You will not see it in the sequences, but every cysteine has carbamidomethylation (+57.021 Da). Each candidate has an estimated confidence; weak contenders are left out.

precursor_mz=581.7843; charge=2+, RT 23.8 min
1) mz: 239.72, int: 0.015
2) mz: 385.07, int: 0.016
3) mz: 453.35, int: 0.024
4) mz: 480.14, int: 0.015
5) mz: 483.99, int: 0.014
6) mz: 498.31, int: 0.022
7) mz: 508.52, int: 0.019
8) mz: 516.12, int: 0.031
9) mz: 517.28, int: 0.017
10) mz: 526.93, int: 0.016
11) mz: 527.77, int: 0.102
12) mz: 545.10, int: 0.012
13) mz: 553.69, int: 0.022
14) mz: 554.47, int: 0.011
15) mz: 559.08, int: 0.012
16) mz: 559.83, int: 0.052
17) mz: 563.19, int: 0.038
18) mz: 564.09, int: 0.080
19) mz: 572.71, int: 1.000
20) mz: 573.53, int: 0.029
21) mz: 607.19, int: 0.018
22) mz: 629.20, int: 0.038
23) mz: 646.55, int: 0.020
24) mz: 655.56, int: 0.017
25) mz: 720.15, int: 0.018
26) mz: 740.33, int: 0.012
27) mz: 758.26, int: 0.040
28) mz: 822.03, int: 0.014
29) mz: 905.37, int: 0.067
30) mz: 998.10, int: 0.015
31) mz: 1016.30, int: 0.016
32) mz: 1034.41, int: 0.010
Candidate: EQFEMLTHK
Conf.: almost certain
Molecular formula: C51H79N13O16S | Calculated mass: 1161.5488 Da | Share of listed intensity explained: 68% | Backbone bonds with an ion: 5 of 8 | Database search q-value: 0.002
Peak identities: 572.71 -> p-H2O²⁺, 905.37 -> y7, 758.26 -> y6, 629.20 -> y5, 516.12 -> b4-H2O, 453.35 -> y7²⁺, 498.31 -> y4, 385.07 -> y3

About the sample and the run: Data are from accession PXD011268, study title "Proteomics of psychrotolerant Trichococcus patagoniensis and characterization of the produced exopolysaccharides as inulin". Sample: Trichococcus patagoniensis. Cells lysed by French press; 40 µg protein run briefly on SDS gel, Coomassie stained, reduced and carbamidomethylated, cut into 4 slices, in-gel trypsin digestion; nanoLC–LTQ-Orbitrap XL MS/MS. Experimental condition: strain: DSM 18806T; material: cells; treatment: growth at 30 °C; extract: French press lysate, in-gel tryptic digest; fraction: gel slice d. enzyme=trypsin. Fragmentation was carried out by CID. Fragment masses are of low resolution, good to about 0.5 m/z.